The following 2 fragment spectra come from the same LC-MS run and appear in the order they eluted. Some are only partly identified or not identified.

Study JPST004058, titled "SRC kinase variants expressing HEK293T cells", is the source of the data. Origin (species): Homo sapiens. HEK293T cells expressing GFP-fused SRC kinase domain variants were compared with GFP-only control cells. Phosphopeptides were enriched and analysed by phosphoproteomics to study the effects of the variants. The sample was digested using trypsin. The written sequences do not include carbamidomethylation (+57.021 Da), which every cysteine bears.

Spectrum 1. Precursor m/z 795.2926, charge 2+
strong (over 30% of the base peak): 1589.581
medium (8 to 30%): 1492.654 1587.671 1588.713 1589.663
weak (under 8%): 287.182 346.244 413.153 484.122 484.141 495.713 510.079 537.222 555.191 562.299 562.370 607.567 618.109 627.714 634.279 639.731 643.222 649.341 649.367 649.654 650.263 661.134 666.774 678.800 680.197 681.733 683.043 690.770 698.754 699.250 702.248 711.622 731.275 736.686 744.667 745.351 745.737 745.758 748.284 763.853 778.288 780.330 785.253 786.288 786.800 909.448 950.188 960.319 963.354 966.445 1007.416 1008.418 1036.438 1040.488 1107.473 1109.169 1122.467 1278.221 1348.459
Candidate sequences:
1. [-17.0265]-QEY[+79.9663]VDY[+79.9663]SESAKK (0.85)
Mods: cyclisation to pyroglutamate on the N-terminus, phosphorylation on Y3 and phosphorylation on Y6
Calculated mass: 1588.5736 Da
Bond coverage: 3 of 11
Organism: Homo sapiens
Peaks accounted for:
parent 1589.581
b5-H2O 680.197
y8 M+1 1008.418
y8 1007.416
y3 346.244
y6 649.341
y11-NH3++ 731.275
parent-H2O++ 786.288

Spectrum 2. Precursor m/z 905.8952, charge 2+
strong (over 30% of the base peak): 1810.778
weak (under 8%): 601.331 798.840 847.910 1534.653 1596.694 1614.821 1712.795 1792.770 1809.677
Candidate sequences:
1. VDNLTY[+79.9663]RTS[+79.9663]PDTLR (0.30)
2. VDNLT[+79.9663]YRTS[+79.9663]PDTLR (0.10)
3. VDNLTYRT[+79.9663]S[+79.9663]PDTLR (0.05)
4. VDNLTY[+79.9663]RT[+79.9663]SPDTLR (0.05)
Positional isomers that this scan does not fully resolve.
Peaks accounted for under the best match:
parent 1810.778
y5 601.331
y12 1596.694
y12++ 798.840